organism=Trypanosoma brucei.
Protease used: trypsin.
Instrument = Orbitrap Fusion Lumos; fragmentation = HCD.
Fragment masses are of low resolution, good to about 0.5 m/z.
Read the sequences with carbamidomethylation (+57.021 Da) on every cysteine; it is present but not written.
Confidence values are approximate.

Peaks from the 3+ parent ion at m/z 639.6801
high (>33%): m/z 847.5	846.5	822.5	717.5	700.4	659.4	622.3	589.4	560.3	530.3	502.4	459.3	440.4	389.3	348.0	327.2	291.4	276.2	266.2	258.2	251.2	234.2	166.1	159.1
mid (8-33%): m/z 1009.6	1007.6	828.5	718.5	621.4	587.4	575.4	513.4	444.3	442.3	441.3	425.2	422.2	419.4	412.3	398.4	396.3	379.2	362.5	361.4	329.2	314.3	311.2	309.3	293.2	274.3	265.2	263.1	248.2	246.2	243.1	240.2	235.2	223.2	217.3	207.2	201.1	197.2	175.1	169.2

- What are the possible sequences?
  IHKPVFDAYEQSLLEK
Est. probability: 0.99
Other contenders: none

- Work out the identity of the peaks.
  223.2	a2
251.2	b2
276.2	y2
379.2	b3
389.3	y3
419.4	b7^2+
502.4	y4
575.4	b5
589.4	y5
717.5	y6
718.5	y6 M+1
828.5	y7-H2O
846.5	y7
847.5	y7 M+1
1009.6	y8